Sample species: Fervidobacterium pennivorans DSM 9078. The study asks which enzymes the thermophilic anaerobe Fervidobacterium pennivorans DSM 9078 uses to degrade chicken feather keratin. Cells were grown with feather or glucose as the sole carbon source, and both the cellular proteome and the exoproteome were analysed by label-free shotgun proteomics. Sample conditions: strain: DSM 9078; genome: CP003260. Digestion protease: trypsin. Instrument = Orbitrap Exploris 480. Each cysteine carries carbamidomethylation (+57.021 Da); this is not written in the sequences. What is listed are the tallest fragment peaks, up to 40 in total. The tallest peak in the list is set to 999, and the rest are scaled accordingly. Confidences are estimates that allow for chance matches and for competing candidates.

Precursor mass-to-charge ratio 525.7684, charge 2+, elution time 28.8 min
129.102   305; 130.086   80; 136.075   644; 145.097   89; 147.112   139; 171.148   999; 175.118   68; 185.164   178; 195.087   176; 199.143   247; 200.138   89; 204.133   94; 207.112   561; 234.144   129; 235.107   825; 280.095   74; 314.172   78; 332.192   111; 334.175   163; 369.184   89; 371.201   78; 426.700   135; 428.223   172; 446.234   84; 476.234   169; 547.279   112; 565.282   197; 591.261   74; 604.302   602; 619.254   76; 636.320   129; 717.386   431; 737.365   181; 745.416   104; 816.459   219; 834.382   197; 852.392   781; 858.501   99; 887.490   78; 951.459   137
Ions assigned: a2 at 171.148; y8 at 852.392; y1-H2O at 129.102; b2 at 199.143; y5 at 565.282; y8-H2O at 834.382; y7 at 737.365; HG internal at 195.087; y4 at 428.223; y9(2+) at 476.234; y1 at 147.112; y9 at 951.459; y8(2+) at 426.700; y2 at 234.144; y6 at 636.320; y7(2+) at 369.184; y1-NH3 at 130.086; b3 at 314.172; y3 at 371.201
Matches:
#1 VVDTAHGHSK: confident, 99%
Mods: none
Matched intensity: 48%
Bond coverage: 9 of 9
Source protein: Inosine-5'-monophosphate dehydrogenase (guaB, H9UAF1)
Position in protein: 264-273
Stretches of unproven order: none